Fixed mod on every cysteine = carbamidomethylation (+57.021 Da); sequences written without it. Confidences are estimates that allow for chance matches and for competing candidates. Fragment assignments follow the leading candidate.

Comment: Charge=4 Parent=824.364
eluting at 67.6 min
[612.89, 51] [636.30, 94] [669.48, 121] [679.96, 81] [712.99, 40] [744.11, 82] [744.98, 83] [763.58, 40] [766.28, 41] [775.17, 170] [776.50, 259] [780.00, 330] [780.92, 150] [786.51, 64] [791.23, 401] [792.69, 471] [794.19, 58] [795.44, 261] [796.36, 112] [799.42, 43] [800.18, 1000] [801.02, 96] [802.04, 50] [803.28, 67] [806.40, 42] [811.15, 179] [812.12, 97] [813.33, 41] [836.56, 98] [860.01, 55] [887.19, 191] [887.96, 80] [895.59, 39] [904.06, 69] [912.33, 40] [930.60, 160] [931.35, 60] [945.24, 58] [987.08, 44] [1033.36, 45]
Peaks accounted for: {"b11-H3PO4(2+)": 612.89, "y6": 636.30, "b12-H3PO4(2+)": 669.48, "y13(2+)": 679.96, "b13-H3PO4(2+)": 712.99, "b14-H3PO4(2+)": 763.58, "y15(2+)": 780.00, "prec-H3PO4(4+)": 800.18, "y16(2+)": 836.56, "y17(2+) or b24(3+)": 887.19, "y18(2+)": 930.60, "y19(2+)": 987.08}
Rank 1: T[Phospho]PSELHNDNFSLSTIAEGSHPNDDPSAPHK - uncertain, 55% or TPS[Phospho]ELHNDNFSLSTIAEGSHPNDDPSAPHK - outside chance, 20% or TPSELHNDNFS[Phospho]LSTIAEGSHPNDDPSAPHK - outside chance, 10%
From protein: Isoform 2 of Chondroitin sulfate proteoglycan 5 (Cspg5, Q71M36-2); Residues: 465-494; Protein's organism: Mus musculus

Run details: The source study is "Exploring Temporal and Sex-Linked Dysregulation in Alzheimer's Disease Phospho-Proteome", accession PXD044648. Material from Mus musculus was analysed. The proteins were cleaved with trypsin. Recorded with CID fragmentation (instrument: LTQ Orbitrap Elite). Expect fragment mass errors of up to 0.5 m/z.